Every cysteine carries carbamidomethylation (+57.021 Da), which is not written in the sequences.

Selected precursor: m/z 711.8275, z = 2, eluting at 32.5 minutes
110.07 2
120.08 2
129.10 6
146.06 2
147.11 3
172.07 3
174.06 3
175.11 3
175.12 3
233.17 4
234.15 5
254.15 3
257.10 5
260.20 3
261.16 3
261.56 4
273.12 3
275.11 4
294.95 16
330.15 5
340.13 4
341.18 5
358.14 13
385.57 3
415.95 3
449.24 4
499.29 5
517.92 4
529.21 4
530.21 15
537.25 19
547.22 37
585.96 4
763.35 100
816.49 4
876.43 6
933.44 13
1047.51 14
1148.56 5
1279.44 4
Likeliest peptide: (+42.01)-MTTNGLPESTDSK
Posterior probability: 99%
Runners-up: none found
Modifications: acetylation on the N-terminus
Calculated monoisotopic mass: 1421.6344 Da
Mass error: +4.2 ppm
Intensity explained: 67%
Bond coverage: 8 of 12
Protein match: Serine/threonine-protein phosphatase 4 regulatory subunit 2 (PPP4R2, Q9NY27)
Protein positions: 188-200
Organism: Homo sapiens
Precursor neutral mass: 1421.640 Da
Matched peaks: [(147.11, "y1 +K"), (234.15, "y2 +S"), (537.25, "y5 +STD"), (763.35, "y7 +PE"), (876.43, "y8 +L"), (1047.51, "y10 +NG"), (1148.56, "y11 +T"), (174.06, "b1 +(+42.01)-M"), (275.11, "b2 +T"), (547.22, "b5 +TNG"), (129.10, "y1-H2O"), (257.10, "b2-H2O"), (358.14, "b3-H2O"), (529.21, "b5-H2O"), (146.06, "a1"), (172.07, "int NG"), (273.12, "int TNG")]

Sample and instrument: The analysed material came from Homo sapiens. These are HCD spectra.